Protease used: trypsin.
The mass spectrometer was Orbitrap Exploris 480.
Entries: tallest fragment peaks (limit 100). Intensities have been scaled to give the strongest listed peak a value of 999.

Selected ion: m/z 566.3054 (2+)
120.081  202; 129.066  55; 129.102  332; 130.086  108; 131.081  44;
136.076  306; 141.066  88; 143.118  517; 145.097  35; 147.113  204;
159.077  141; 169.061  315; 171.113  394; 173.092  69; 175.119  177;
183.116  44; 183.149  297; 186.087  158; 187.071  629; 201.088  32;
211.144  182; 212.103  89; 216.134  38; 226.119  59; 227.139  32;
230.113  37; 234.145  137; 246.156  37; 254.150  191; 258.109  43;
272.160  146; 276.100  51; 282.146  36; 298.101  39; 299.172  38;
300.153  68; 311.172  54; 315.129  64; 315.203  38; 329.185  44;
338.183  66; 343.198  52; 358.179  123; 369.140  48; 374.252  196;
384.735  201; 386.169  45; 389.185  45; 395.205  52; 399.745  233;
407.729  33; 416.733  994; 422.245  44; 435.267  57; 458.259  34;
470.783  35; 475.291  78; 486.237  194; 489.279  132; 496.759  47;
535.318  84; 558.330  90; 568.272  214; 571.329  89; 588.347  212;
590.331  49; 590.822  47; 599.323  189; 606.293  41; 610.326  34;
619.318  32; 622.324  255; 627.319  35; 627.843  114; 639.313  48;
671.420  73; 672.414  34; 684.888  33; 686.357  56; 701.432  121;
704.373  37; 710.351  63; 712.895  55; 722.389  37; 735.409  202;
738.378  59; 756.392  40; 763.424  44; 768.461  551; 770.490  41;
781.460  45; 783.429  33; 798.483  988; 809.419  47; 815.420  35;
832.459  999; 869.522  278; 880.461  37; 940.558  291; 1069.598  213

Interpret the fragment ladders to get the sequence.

Converting the precursor at m/z 566.3054 (2+) to neutral mass gives 1130.596 Da.

y series | from C-terminus | start H2O + H+ (19.018):
y1 147.113: +128.095 = K
y2 234.145: +87.032 = S
y4 475.291: +241.146 = a gap, perhaps L/I + Q
y5 622.324: +147.033 = M(+15.99)
y6 735.409: +113.085 = L/I
y7 832.459: +97.050 = P
Going from the last y ion to the whole peptide (MH+): 299.14 = a gap, perhaps L/I + W

b ladder from the N-terminus, baseline proton = 1.007:
b? 187.071: +186.064 = a gap, perhaps W, or A + D, or E + G
b? 300.153: +113.082 = L/I

Partial sequence: <186.064>LPLM[Oxidation]<241.146>SK. Any L could be I.

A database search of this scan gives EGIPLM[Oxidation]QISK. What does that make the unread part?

The gap of 186.064 is EG, calculated 186.064.
The gap of 241.146 is QI, calculated 241.143.
Its calculated mass is 1130.601 Da, and the precursor gives 1130.596.

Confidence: 0.99
Annotated peaks: y7 832.459; y7(2+) 416.733; b2 187.071; y7-CH4SO 768.461; y1-H2O 129.102; b2-H2O 169.061; y5 622.324; y1 147.113; y6 735.409; y7-CH4SO(2+) 384.735; internal-PLM[Oxidation]Q 486.237; internal-PLM[Oxidation]QI 599.323; a3 272.160; a2 159.077; y2 234.145; internal-PLM[Oxidation] 358.179; y1-NH3 130.086; y4 475.291; b3 300.153; internal-PLM[Oxidation]QIS 686.357; b6-H2O 639.313; internal-LM[Oxidation]Q 389.185; y2-H2O 216.134; b8-H2O 880.461; b3-H2O 282.146; y4-NH3 458.259; y7-H2O(2+) 407.729
Apparently also in the isolation window: VATGLGQEAAPLVDKAR, 3+, precursor 565.98. Ions: b2 171.113; y1 175.119; y2 246.156; y3 374.252; y4 489.279; y5 588.347; y6 701.432; b8 756.392; y7 798.483; y8 869.522; y9 940.558; y10 1069.598